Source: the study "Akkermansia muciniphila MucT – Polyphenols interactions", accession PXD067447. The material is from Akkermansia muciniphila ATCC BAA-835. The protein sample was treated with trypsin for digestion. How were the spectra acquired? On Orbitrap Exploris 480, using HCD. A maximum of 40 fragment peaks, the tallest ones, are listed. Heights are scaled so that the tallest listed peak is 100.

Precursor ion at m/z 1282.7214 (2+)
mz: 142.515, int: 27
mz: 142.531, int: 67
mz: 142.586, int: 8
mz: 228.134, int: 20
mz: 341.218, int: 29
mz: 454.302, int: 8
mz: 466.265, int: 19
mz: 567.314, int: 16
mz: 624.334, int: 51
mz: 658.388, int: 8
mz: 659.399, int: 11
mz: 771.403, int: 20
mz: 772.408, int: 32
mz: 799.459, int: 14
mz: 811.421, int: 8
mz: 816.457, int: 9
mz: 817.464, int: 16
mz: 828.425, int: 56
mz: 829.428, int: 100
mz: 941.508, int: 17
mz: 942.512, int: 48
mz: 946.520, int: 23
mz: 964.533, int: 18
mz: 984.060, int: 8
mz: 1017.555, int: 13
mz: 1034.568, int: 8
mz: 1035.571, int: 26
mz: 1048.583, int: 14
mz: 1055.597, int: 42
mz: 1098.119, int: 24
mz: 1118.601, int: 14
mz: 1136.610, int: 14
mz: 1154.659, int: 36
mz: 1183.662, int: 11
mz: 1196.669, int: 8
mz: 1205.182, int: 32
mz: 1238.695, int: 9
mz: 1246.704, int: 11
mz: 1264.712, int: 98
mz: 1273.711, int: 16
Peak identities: 984.060: b16++ | 1048.583: b17++ | 1098.119: b18++ | 1154.659: b19++ | 1205.182: b20++ | 1196.669: b20-NH3++ | 1273.711: p-H2O++
Best hit: IVETRPLSKLKC(pam)WELVEVLTH
Confidence: 0.35
Other contenders: none close